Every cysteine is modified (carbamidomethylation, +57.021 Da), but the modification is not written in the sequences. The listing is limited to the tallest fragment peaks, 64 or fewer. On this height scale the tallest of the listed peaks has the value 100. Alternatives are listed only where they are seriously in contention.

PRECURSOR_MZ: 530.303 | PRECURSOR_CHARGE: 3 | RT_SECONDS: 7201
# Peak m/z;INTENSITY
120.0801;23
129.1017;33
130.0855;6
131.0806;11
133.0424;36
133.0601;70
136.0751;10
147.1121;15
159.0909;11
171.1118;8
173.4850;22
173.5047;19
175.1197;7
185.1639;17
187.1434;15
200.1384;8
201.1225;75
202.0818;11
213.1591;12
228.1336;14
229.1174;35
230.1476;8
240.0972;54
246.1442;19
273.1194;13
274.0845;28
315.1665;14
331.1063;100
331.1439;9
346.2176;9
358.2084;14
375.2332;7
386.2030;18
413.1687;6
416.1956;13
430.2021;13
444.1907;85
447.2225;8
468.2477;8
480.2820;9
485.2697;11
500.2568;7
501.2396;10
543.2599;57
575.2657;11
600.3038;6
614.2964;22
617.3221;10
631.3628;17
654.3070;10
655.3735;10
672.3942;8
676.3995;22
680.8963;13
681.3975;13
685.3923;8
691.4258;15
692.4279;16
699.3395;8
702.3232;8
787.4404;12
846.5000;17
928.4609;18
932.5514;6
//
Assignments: 147.1121: y1 +K | 480.2820: y4 +GYL | 676.3995: y6 +PV | 932.5514: y8 +KQ | 631.3628: y11^2 +DIT | 680.8963: y12^2 +V | 229.1174: b2 +DL | 129.1017: y1-18 | 130.0855: y1-17 | 787.4404: y7-17 | 201.1225: a2 | 136.0751: imm(Y) | 681.3975: y12^2 iso1
Peptide candidates:
#1 DLVDITKQPVGYLK 90%
Mods: none
Molecular formula: C73H121N17O22
Theoretical neutral mass: 1587.8872 Da
Explained intensity: 22%
Species: Mus musculus
Measured neutral mass: 1587.887 Da

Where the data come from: Organism(s): Mus musculus. Digest: trypsin. Acquisition details: instrument Orbitrap Fusion Lumos, fragmentation HCD.